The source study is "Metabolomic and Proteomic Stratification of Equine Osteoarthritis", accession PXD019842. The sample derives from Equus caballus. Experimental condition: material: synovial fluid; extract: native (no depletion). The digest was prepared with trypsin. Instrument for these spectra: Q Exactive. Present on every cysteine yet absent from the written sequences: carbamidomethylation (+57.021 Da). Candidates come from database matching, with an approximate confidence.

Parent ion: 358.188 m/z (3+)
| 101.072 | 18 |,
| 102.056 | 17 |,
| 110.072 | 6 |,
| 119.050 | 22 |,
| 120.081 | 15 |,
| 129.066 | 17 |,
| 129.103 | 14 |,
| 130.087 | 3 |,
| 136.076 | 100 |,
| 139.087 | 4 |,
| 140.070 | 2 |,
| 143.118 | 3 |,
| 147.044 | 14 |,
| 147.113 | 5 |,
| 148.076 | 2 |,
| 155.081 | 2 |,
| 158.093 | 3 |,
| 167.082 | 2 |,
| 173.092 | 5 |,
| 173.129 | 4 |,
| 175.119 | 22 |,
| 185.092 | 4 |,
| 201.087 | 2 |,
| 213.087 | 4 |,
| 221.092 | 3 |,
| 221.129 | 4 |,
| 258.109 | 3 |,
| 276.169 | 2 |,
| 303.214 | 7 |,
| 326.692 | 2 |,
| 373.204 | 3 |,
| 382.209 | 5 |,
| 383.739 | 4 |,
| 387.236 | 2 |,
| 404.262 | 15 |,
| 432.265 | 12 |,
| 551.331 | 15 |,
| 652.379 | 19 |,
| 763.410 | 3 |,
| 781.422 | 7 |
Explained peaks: 175.119 [y1 +R], 303.214 [y2 +K], 404.262 [y3 +T], 551.331 [y4 +F], 276.169 [y4++], 652.379 [y5 +T], 326.692 [y5++], 781.422 [y6 +E], 221.092 [b2 +YG], 158.093 [y1-NH3], 387.236 [y3-NH3], 763.410 [y6-H2O], 382.209 [y6-H2O++], 101.072 [internal GA-CO], 129.066 [internal GA], 173.092 [internal AE-CO], 201.087 [internal AE], 258.109 [internal GAE], 102.056 [Imm-E], 120.081 [Imm-F], 136.076 [Imm-Y]
Top hit: YGAETFTKR (0.99)
Modifications: none
Calculated monoisotopic mass: 1071.5349 Da
Intensity explained: 71%
Neutral mass: 1071.542 Da
Residues the ladder does not order: Y1-G2